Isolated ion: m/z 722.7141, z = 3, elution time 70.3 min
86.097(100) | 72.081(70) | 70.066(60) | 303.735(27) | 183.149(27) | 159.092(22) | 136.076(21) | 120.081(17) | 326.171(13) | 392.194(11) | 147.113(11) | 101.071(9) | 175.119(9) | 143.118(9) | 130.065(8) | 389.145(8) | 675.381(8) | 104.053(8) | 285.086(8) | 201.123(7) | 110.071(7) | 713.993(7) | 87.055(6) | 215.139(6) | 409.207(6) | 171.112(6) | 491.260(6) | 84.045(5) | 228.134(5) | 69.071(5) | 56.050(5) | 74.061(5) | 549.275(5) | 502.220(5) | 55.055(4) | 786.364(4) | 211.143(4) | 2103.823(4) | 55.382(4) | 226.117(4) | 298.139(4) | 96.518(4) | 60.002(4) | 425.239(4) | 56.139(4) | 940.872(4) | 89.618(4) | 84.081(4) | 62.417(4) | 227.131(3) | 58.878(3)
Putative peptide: AVQNYLNVPIDTYALVNMK
How sure: 0.90
Lower-ranked matches: none close
PTMs: none | Calculated monoisotopic mass: 2165.1191 Da | Error: +0.6 ppm | Protein: LytR-Cps2A-Psr (LCP) family (Peptidoglyca n teichoic acid transferase) (Cps2a) (FTRO_0041500, A0A3F3H9F5) | Protein's organism: Fructobacillus tropaeoli | Residues the ladder does not order: A1-V2, Q3-Y13, A14-L15, N17-M18
Annotation:
  147.113 y1
  74.061 y1^2
  392.194 y3
  491.260 y4
  675.381 y6
  171.112 b2
  786.364 b7-NH3
  143.118 a2
  183.149 internal PI-CO
  211.143 internal PI
  228.134 internal VQ
  326.171 internal PID
  425.239 internal VPID
  70.066 Imm-P
  72.081 Imm-V
  84.045 Imm-Q-NH3
  84.081 Imm-K-NH3
  86.097 Imm-L/I
  87.055 Imm-N
  101.071 Imm-Q
  104.053 Imm-M
  136.076 Imm-Y

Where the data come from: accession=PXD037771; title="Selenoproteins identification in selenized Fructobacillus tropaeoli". Species of origin: Fructobacillus tropaeoli. Protein digestion was performed with trypsin. Acquisition: HCD on Q Exactive HF.